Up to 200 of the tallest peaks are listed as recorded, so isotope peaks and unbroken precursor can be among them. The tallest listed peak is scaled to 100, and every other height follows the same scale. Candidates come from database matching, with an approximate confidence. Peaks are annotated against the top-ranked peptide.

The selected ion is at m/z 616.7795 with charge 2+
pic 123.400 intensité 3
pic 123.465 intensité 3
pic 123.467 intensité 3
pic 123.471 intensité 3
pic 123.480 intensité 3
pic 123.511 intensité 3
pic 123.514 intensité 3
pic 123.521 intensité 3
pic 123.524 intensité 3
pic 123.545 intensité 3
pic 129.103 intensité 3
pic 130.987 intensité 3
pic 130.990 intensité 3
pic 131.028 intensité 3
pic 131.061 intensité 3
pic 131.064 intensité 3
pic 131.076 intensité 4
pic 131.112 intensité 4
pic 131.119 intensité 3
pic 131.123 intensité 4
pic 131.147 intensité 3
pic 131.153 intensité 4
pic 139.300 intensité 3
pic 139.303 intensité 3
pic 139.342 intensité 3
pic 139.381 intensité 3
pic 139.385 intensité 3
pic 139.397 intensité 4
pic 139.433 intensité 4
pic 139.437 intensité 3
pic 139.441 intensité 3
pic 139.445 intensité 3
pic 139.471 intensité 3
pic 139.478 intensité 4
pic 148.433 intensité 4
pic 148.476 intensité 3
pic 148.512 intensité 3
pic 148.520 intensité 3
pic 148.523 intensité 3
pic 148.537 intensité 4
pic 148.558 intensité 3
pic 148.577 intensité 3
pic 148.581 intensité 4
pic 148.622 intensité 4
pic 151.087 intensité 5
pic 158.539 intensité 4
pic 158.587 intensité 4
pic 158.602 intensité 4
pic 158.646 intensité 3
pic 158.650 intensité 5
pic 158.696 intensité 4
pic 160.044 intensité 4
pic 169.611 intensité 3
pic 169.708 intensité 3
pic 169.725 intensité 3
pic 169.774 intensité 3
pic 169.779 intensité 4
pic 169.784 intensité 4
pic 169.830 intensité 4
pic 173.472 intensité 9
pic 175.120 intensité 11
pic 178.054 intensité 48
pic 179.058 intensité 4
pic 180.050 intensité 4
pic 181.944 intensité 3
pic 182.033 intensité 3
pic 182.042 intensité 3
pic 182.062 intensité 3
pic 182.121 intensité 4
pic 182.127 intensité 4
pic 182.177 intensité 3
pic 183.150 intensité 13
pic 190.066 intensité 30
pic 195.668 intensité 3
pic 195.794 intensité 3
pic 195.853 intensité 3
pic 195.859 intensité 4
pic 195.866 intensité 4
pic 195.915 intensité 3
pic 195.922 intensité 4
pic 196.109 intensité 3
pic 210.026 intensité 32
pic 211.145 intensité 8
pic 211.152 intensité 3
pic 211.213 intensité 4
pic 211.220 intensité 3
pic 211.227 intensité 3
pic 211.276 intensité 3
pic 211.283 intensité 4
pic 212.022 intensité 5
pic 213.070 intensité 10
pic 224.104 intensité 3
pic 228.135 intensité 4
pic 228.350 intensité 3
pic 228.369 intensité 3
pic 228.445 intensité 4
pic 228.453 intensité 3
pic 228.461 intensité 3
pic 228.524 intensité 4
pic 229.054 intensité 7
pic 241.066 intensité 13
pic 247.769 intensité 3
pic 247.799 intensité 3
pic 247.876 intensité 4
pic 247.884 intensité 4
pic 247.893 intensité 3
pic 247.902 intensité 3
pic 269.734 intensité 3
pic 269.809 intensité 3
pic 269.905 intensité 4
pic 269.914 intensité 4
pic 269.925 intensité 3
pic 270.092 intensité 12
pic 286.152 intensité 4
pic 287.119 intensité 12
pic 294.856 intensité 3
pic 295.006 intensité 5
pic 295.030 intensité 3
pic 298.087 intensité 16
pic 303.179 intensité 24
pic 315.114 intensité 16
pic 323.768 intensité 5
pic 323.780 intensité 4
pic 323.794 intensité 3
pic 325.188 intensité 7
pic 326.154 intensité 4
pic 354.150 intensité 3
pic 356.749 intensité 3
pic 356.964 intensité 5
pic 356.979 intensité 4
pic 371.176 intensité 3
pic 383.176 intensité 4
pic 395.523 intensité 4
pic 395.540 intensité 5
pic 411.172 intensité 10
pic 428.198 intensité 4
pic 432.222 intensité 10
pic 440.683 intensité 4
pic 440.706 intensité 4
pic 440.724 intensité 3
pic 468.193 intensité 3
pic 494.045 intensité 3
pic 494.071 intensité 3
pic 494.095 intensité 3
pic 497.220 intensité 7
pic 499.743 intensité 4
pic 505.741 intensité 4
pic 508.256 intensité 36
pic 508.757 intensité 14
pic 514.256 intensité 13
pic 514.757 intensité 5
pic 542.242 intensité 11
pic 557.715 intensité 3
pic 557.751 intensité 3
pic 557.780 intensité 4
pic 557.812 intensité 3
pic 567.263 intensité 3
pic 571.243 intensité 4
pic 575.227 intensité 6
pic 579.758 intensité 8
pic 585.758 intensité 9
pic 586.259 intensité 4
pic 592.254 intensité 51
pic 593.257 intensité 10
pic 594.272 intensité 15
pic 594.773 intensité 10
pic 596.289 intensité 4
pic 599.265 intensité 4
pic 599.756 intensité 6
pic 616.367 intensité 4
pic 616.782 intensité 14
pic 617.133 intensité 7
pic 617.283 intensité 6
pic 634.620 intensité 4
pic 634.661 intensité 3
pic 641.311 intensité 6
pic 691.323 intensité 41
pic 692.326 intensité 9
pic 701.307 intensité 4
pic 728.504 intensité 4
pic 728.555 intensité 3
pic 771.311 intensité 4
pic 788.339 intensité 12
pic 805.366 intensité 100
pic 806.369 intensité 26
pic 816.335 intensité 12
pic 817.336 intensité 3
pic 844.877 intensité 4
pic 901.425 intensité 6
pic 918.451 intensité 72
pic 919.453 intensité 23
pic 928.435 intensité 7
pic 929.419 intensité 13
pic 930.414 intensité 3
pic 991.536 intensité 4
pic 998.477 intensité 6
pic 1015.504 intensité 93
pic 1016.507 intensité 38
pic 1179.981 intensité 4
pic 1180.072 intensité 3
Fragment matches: y1 +R at 175.120, y2 +Q at 303.179, y3 +E at 432.222, y4 +C[+57.0215] at 592.254, y5 +V at 691.323, y6 +N at 805.366, y7 +L at 918.451, y8 +P at 1015.504, y8^2 at 508.256, b2 +[+57.0215]-C[+57.0215]P at 315.114, b3 +L at 428.198, b4 +N at 542.242, b5 +V at 641.311, y2-17 at 286.152, y4-17 at 575.227, y6-17 at 788.339, y7-17 at 901.425, y8-17 at 998.477, y8-17^2 at 499.743, a1 at 190.066, a2 at 287.119, precursor^2 at 616.782, internal PL-28 at 183.150, internal PL at 211.145, internal LN at 228.135, internal PLN at 325.188, y8^2 13C at 508.757, y4 13C at 593.257, precursor^2 13C at 617.283, y5 13C at 692.326, y6 13C at 806.369, y7 13C at 919.453, y8 13C at 1016.507
Putative peptide: [+57.0215]-C[+57.0215]PLNVC[+57.0215]EQR (high)
Molecular formula: C48H81N17O17S2
Theoretical neutral mass: 1231.5438 Da
Explained intensity: 48%
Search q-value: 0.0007
Taxon: Kuenenia stuttgartiensis

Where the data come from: The specimen is from Candidatus Kuenenia stuttgartensis. The protease used was trypsin. Fragmentation was carried out by HCD, with Orbitrap Fusion as the instrument.